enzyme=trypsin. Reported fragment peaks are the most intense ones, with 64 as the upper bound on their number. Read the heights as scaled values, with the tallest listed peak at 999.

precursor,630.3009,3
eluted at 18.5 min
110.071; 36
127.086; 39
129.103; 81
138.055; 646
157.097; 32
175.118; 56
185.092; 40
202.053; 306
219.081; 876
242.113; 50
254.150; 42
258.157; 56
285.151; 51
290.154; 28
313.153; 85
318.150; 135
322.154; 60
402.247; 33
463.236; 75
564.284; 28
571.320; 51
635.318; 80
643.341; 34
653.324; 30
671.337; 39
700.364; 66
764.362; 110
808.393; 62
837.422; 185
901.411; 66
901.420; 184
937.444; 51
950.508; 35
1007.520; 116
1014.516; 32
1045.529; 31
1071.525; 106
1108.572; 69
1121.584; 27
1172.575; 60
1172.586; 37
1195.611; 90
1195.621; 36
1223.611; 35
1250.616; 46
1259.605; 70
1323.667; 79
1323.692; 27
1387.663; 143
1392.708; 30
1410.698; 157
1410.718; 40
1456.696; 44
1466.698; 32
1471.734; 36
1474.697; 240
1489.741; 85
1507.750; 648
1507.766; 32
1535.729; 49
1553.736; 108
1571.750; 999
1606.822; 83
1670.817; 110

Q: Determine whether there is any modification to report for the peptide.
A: Yes. Modification entry: oxidation on M2 and oxidation on M17.

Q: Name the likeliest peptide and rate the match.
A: {"AM[Oxidation]VPSGASTGIHEALEM[Oxidation]R": "very high, 99%"}

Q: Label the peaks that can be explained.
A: y15 at 1571.750, b2 at 219.081, y15-CH4SO at 1507.750, y14 at 1474.697, y7-CH4SO at 837.422, y7 at 901.420, y14-CH4SO at 1410.698, y13 at 1387.663, b3 at 318.150, y16 at 1670.817, y6 at 764.362, y15-H2O at 1553.736, y9 at 1071.525, y11-CH4SO at 1195.611, internal PSGA at 313.153, y16-CH4SO at 1606.822, y5 at 635.318, y13-CH4SO at 1323.667, y11 at 1259.605, y10-CH4SO at 1108.572, y6-CH4SO at 700.364, y10 at 1172.575, y2 at 322.154, y2-CH4SO at 258.157, y1 at 175.118, y5-CH4SO at 571.320, internal PSG at 242.113, y14-H2O at 1456.696, b3-CH4SO at 254.150, internal PS at 185.092, H immonium at 110.071, y8-CH4SO at 950.508, internal PS-CO at 157.097, b8-CH4SO at 653.324, y4 at 564.284, a3 at 290.154

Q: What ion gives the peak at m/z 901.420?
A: Assignment for m/z 901.420: y7, i.e. the last 7 residues (HEALEMR), charge 1+.

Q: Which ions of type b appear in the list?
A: b2 and b3.